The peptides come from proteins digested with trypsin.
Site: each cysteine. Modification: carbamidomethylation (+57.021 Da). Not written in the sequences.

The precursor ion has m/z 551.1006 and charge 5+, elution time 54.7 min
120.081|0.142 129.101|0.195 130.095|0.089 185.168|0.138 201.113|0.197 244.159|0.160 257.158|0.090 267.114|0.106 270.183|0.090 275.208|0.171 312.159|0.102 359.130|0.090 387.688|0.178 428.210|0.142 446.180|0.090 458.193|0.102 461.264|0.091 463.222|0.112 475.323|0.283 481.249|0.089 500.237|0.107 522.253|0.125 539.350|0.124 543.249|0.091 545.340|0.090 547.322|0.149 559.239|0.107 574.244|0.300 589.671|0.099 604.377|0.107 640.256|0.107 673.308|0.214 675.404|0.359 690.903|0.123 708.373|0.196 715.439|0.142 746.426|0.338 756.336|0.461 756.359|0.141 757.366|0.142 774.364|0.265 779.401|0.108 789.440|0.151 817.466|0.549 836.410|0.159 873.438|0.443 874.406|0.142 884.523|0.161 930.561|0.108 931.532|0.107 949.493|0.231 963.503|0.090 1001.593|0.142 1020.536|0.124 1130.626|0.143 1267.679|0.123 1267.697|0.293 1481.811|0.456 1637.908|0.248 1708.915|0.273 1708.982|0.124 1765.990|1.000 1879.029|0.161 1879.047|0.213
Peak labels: 275.208 = y2+, 475.323 = y4+, 604.377 = y5+, 675.404 = y6+, 746.426 = y7+, 817.466 = y8+, 930.561 = y9+, 1001.593 = y10+, 1130.626 = y11+, 1267.697 = y12+, 690.903 = y13++, 1481.811 = y14+, 1637.908 = y16+, 1708.982 = y17+, 1765.990 = y18+, 1879.047 = y19+, 446.180 = b4+, 574.244 = b5+, 673.308 = b6+, 774.364 = b7+, 387.688 = b7++, 873.438 = b8+, 522.253 = b10++, 129.101 = y1-H2O+, 931.532 = y19-NH3++, 756.359 = b7-H2O+, 757.366 = b7-NH3+, 428.210 = b8-H2O++, 270.183 = VIG internal, 458.193 = DDQV internal
Leading candidate: SKDDQVTVIGAGVTLHEALAAAESLKK, 99%
Error: -5.4 ppm | Matched intensity: 60% | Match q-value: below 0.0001 | Precursor neutral mass: 2750.467 Da | Stretches of unproven order: S1-D4, G12-V13, S24-L25